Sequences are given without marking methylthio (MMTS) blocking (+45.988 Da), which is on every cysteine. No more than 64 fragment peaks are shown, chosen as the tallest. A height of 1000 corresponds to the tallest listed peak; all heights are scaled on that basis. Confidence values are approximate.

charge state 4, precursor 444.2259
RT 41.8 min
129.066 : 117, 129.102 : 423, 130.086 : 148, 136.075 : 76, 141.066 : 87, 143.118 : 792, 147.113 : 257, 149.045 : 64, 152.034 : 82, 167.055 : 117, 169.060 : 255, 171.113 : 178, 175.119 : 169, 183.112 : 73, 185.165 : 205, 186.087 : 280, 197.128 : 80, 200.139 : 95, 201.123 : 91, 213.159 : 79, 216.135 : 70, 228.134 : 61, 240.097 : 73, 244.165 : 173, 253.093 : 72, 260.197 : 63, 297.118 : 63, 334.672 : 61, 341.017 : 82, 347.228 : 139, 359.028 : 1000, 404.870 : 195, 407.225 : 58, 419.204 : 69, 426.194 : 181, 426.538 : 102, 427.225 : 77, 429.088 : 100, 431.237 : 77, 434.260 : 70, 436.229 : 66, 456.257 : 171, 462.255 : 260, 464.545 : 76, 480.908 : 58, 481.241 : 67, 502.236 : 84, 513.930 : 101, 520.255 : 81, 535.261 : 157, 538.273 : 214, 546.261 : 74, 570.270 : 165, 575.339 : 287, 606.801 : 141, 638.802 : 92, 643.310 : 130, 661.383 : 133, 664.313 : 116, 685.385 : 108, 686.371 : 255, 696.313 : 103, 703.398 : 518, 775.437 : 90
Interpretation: GLVLDHGGRHPDM[+15.9949]PTR (90%)
Bonds covered: 7 of 15
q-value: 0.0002
Annotation: a2 143.118 | y10-CH4SO^2+ 538.273 | y7-H2O^2+ 426.194 | b2 171.113 | y4-CH4SO 456.257 | y1 175.119 | y10^2+ 570.270 | y14^3+ 535.261 | y11-CH4SO^2+ 606.801 | y12-CH4SO^2+ 664.313 | y12^2+ 696.313 | y11^2+ 638.802 | y13^3+ 502.236 | y4 520.255 | y12^3+ 464.545

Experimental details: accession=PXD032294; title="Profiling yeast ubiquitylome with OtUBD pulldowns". In terms of species, the sample is from Saccharomyces cerevisiae. Sample conditions: material: whole cell lysate, affinity pulldown eluate; medium: YPD; time: mid-exponential phase. The sample was digested using trypsin. The mass spectrometer was Q Exactive.